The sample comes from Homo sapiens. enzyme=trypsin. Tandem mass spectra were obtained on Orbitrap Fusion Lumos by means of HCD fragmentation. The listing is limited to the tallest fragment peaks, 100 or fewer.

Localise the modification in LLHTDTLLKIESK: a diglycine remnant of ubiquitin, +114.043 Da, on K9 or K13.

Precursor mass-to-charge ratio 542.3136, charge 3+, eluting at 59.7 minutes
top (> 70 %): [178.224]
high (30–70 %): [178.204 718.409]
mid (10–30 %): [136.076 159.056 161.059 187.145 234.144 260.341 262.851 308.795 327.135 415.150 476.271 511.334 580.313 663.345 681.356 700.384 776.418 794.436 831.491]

The modification is on K9: LLHTDTLLK[GG]IESK. The assignment to K9 agrees with y2 at 234.144 and y4 at 476.271, while the assignment to K13 does not.

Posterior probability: 99%
Assigned peaks: 718.409 = y5; 831.491 = y6; 476.271 = y4; 681.356 = b6; 234.144 = y2; 663.345 = b6-H2O; 580.313 = b5; 794.436 = b7